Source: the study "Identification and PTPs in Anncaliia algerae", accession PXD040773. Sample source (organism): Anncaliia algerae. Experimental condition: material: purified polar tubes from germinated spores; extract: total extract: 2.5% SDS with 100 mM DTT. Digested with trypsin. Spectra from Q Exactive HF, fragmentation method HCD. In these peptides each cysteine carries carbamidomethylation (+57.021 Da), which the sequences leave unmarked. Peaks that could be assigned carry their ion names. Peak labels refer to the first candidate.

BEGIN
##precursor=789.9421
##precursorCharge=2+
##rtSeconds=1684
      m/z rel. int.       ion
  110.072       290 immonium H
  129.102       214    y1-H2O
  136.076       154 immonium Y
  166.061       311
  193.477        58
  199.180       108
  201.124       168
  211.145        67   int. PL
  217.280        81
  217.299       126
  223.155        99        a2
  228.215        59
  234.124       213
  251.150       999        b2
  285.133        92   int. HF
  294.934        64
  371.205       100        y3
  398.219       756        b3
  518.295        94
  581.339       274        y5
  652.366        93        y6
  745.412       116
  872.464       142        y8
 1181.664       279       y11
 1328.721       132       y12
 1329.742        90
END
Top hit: IHFPLVGYAPLHSK - very likely
Modifications: none
Elemental formula: C77H115N19O17
Monoisotopic mass: 1577.8718 Da
Share of listed intensity explained: 71%
Cleavages seen: 6 of 13
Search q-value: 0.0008
Protein match: Tubulin alpha chain (H312_02570, A0A059EZ94)
Position in protein: 272-285
Taxon: Anncaliia algerae